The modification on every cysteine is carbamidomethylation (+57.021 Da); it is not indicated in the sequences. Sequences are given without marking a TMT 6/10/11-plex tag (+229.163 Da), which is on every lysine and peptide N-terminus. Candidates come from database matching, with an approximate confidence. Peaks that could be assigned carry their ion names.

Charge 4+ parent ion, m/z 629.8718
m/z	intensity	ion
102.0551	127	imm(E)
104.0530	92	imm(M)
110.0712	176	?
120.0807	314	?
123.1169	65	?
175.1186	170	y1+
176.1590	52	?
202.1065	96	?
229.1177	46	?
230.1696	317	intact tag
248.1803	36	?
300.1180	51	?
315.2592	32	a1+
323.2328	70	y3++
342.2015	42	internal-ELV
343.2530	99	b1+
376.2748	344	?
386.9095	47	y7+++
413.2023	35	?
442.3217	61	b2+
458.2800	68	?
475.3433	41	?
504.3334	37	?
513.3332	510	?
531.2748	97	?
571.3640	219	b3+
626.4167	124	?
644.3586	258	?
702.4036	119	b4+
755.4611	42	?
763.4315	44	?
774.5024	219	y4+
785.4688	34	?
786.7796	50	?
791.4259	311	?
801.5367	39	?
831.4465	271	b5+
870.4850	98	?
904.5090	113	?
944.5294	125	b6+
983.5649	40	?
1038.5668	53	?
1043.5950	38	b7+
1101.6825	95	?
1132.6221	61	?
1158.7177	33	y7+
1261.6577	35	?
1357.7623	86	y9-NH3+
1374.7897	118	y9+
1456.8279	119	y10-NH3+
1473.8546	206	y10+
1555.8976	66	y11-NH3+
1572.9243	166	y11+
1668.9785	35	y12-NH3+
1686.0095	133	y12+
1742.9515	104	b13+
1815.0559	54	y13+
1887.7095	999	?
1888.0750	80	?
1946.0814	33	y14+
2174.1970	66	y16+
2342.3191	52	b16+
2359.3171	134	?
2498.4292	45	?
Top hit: LVEMELVVSELRDELKR
Certainty: high, 99%
Modified residues: only the fixed ones
Molecular formula: C105[13C]8H196N26[15N]2O33S
Calculated monoisotopic mass: 2515.4449 Da
Precursor mass error: +5.2 ppm
Intensity explained: 42%
Backbone bonds with an ion: 12 of 16
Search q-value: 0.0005
Measured neutral mass: 2515.458 Da
Order not shown by the fragments: S9-E10, L11-D13, L15-K16

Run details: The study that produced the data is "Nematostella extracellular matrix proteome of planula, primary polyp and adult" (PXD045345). Sampled organism(s): Nematostella vectensis. Conditions of this sample: material: decellularized mesoglea (extracellular matrix). Cleaved with trypsin. Acquisition was done on Q Exactive.